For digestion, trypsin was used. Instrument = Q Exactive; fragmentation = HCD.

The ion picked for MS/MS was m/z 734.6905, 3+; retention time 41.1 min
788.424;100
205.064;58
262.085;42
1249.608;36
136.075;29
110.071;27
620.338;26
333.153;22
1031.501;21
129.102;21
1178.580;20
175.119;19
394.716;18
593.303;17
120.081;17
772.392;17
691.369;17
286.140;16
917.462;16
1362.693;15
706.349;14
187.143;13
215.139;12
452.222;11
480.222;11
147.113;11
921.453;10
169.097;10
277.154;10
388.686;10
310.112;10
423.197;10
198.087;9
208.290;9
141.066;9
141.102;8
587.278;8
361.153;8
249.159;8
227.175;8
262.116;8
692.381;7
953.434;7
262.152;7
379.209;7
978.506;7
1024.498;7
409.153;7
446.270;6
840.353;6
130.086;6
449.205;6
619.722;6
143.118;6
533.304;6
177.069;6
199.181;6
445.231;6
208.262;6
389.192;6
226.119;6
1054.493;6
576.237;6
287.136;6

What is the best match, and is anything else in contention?
1) M[Oxidation]GGVGIDGHIAFNEPASSLASR	0.99

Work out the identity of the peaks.
y8 = 788.424; b2 = 205.064; b3 = 262.085; y12 = 1249.608; Imm-H = 110.071; y6 = 620.338; int(AFN) = 333.153; y10 = 1031.501; y11 = 1178.580; y1 = 175.119; y8++ = 394.716; Imm-F = 120.081; y7 = 691.369; int(GID) = 286.140; y9 = 917.462; y13 = 1362.693; y18++ = 921.453; int(PA) = 169.097; int(DGH) = 310.112; int(IDGH) = 423.197; b3-CH4SO = 198.087; b2-CH4SO = 141.066; int(PA-CO) = 141.102; b4 = 361.153; int(FN) = 262.116; b10 = 953.434; y2 = 262.152; int(GHIA) = 379.209; b11 = 1024.498; y4 = 446.270; b9 = 840.353; y5 = 533.304; a2 = 177.069

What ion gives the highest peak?
mz=788.424; ion=y8; description=the last 8 residues (PASSLASR), charge 1+